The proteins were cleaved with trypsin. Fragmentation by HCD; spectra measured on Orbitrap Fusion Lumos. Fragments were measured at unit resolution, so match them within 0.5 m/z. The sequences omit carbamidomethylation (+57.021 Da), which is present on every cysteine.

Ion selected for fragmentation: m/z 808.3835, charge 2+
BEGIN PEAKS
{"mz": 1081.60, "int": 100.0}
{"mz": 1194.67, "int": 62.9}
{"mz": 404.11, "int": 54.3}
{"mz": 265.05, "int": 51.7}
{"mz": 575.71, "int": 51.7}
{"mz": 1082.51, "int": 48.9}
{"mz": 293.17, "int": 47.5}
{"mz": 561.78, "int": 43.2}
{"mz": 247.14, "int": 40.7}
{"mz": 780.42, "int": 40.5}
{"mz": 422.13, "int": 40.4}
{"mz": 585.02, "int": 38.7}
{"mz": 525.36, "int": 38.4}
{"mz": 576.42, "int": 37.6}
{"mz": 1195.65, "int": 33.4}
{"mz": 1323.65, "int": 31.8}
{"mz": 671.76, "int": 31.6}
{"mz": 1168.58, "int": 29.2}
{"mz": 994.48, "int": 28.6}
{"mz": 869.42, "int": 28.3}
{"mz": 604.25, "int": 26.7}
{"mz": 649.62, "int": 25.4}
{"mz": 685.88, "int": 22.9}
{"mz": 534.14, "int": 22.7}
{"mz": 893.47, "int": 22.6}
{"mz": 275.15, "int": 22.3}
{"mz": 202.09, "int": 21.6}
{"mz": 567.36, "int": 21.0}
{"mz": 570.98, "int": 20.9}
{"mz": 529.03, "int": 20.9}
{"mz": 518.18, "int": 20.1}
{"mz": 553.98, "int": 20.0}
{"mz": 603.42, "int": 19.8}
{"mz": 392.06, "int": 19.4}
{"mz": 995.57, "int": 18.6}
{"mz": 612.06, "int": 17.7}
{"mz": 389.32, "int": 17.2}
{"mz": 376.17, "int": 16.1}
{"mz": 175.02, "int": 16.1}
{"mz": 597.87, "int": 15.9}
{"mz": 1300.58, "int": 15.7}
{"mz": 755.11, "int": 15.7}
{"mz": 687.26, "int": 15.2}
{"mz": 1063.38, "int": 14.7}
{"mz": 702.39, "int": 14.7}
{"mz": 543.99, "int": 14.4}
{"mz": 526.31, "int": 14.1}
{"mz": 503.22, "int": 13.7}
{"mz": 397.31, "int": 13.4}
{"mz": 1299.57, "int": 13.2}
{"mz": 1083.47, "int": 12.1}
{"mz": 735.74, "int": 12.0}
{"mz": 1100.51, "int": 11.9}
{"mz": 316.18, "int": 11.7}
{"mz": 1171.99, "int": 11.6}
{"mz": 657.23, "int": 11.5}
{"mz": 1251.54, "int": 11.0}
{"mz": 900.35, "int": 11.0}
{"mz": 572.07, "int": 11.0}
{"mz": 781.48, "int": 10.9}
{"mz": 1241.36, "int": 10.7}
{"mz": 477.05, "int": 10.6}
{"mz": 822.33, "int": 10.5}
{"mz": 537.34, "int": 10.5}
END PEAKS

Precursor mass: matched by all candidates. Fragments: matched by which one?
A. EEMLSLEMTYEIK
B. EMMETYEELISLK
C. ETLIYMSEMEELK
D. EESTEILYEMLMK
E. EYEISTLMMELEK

Option E, EYEISTLMMELEK. b and y ions matched to peaks: 2 for A, 3 for B, 3 for C, 2 for D and 12 for E.

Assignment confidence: very high, 99%
Ion assignments:
  389.32 y3
  518.18 y4
  780.42 y6
  893.47 y7
  994.48 y8
  1081.60 y9
  1194.67 y10
  597.87 y10(2+)
  1323.65 y11
  293.17 b2
  422.13 b3
  275.15 b2-H2O
  404.11 b3-H2O
  604.25 b5-H2O
  265.05 a2
  781.48 y6 isotope
  995.57 y8 isotope
  1082.51 y9 isotope
  1195.65 y10 isotope